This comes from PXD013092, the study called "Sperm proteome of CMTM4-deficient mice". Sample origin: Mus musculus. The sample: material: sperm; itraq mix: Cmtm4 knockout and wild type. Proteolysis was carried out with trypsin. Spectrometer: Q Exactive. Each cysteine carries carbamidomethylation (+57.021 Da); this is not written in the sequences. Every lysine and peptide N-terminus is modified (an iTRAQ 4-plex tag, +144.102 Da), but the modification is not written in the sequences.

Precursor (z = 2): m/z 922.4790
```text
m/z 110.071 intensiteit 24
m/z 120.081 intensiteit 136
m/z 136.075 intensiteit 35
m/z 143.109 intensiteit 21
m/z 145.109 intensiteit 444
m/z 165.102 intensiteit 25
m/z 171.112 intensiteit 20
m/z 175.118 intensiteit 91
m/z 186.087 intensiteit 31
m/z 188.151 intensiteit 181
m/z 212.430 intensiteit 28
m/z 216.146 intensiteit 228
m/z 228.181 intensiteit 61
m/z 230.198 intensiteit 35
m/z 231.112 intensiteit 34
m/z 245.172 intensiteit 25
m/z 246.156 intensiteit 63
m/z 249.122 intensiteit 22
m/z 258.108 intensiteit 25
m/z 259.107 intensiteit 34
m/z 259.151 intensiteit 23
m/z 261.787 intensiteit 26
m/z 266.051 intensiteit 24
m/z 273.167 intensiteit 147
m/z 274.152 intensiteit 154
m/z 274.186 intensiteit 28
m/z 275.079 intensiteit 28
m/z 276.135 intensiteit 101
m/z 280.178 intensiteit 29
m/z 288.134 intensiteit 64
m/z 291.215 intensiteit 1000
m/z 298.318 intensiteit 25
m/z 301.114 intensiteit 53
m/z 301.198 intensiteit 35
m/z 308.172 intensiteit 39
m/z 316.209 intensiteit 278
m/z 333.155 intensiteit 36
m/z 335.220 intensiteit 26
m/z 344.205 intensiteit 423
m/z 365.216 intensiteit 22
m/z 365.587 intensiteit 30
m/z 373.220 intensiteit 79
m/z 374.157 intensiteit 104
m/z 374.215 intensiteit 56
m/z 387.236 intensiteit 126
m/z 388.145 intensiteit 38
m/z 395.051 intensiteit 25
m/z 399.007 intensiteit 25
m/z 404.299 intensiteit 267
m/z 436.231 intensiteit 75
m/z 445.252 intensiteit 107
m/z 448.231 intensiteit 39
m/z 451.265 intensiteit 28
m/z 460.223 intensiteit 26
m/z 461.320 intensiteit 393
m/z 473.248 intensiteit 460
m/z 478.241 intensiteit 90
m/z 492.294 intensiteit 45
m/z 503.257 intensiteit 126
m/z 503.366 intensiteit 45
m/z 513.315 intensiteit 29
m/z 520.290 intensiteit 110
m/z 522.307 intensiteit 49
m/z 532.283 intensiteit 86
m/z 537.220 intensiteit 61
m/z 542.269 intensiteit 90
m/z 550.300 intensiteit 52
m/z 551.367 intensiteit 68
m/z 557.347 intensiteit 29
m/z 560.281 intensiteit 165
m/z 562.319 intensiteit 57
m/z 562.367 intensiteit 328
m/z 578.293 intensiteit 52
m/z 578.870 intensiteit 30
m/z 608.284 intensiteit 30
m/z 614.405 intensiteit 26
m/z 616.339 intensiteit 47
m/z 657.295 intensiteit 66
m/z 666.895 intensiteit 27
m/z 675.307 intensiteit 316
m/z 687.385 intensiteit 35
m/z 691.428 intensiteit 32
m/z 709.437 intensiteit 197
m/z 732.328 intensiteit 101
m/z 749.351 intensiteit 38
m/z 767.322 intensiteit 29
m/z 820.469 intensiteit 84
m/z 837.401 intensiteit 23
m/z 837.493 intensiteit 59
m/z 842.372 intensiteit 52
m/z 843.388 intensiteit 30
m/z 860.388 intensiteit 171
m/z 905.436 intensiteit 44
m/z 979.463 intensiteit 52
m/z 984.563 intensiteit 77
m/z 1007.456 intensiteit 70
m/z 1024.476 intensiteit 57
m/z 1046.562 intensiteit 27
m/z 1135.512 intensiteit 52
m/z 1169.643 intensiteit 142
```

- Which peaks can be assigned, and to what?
  y1 +K at 291.215; y2 +I at 404.299; y3 +G at 461.320; y4 +T at 562.367; y5 +F at 709.437; y6 +Q at 837.493; y7 +F at 984.563; y9 +GQ at 1169.643; b1 +A at 216.146; b2 +G at 273.167; b3 +A at 344.205; b4 +E at 473.248; b5 +S at 560.281; b6 +D at 675.307; b7 +G at 732.328; b8 +Q at 860.388; b9 +F at 1007.456; b10 +Q at 1135.512; y1-NH3 at 274.186; y5-H2O at 691.428; y6-NH3 at 820.469; b5-H2O at 542.269; b6-H2O at 657.295; b8-H2O at 842.372; a1 at 188.151; a2 at 245.172; a3 at 316.209; a4 at 445.252; a5 at 532.283; a9 at 979.463; internal GI at 171.112; internal GQ at 186.087; internal FT-H2O at 231.112; internal FT at 249.122; internal GAE at 258.108; internal QF at 276.135; internal DGQ at 301.114; internal GQF at 333.155; internal SDGQ at 388.145; imm(F) at 120.081; intact tag at 145.109

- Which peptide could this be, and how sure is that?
  1) AGAESDGQFQFTGIK (99%)

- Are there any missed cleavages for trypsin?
  Zero.

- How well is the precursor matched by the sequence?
  The calculated m/z equals 922.4751; accordingly, the error equals +4.3 ppm.